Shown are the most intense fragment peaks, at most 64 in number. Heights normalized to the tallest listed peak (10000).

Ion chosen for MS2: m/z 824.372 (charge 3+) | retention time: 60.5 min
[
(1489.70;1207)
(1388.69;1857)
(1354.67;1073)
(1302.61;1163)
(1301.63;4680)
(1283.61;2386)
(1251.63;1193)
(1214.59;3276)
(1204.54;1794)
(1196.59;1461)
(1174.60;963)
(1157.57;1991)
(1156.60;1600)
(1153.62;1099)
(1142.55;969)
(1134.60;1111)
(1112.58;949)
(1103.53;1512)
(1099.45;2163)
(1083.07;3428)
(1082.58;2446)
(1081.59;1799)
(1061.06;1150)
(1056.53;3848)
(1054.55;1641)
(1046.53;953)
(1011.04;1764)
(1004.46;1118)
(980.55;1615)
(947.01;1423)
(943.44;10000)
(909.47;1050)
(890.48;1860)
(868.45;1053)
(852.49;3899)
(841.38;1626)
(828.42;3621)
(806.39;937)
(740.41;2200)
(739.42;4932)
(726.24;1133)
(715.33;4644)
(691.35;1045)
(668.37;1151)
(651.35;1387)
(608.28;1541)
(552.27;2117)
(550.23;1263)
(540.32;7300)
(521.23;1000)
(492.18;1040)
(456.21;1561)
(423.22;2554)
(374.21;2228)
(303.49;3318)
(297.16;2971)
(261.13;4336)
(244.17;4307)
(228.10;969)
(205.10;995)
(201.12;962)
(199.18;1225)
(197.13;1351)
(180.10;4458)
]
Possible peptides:
1. LM[+15.9949]ISM[+15.9949]FDNDASGTIDIYEFEK [high, 99%]
Modifications: oxidation on M2 and oxidation on M5 | Calculated mass: 2470.0920 Da | Share of listed intensity explained: 40% | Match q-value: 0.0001 | Protein: GH27120p (Pef, Q7K2L7) | Protein positions: 74-94 | Observed mass: 2470.094 Da | Stretches of unproven order: L1-M2, S4-M5, F6-D9, F19-K21
Peak annotations:
m/z 197.13: b(2)-CH4SO
m/z 261.13: b(2)
m/z 374.21: b(3)
m/z 423.22: y(3)
m/z 492.18: internal FDND
m/z 521.23: internal DIYE
m/z 552.27: y(4)
m/z 608.28: b(5)
m/z 691.35: b(6)-CH4SO
m/z 715.33: y(5)
m/z 828.42: y(6)
m/z 943.44: y(7)
m/z 1056.53: y(8)
m/z 1099.45: b(9)
m/z 1157.57: y(9)
m/z 1196.59: y(10)-H2O
m/z 1214.59: y(10)
m/z 1283.61: y(11)-H2O
m/z 1301.63: y(11)

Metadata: Taxonomy: Drosophila melanogaster. Proteolysis: trypsin. The instrument was Q Exactive HF, and the fragmentation method was HCD.